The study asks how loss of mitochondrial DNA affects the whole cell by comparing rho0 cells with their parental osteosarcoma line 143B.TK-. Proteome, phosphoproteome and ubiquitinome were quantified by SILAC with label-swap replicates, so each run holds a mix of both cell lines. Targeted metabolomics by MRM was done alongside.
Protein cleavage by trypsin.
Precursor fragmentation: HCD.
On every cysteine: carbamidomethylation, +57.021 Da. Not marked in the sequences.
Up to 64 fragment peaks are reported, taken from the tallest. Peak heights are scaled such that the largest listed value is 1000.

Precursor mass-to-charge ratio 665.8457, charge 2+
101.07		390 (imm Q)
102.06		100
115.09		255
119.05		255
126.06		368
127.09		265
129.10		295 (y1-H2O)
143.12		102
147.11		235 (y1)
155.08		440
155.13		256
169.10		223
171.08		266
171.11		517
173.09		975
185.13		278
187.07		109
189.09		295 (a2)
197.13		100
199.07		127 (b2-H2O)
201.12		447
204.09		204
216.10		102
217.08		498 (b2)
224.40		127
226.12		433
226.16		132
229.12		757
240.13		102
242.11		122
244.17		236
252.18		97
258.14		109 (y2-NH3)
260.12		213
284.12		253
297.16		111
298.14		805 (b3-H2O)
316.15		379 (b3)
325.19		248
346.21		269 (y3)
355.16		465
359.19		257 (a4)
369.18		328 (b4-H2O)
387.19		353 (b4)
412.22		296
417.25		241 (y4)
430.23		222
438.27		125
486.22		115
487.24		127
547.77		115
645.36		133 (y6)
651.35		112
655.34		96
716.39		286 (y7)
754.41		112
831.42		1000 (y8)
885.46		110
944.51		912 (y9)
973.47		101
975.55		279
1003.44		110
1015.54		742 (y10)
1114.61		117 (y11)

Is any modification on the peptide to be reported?
Yes. Modification entry: deamidation on N1.

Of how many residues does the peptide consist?
The peptide is 13 residues long.

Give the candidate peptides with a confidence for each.
  N(+0.98)TVALDADIAAQK, probability 99%

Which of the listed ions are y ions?
y1, y3, y4, y6, y7, y8, y9, y10 and y11.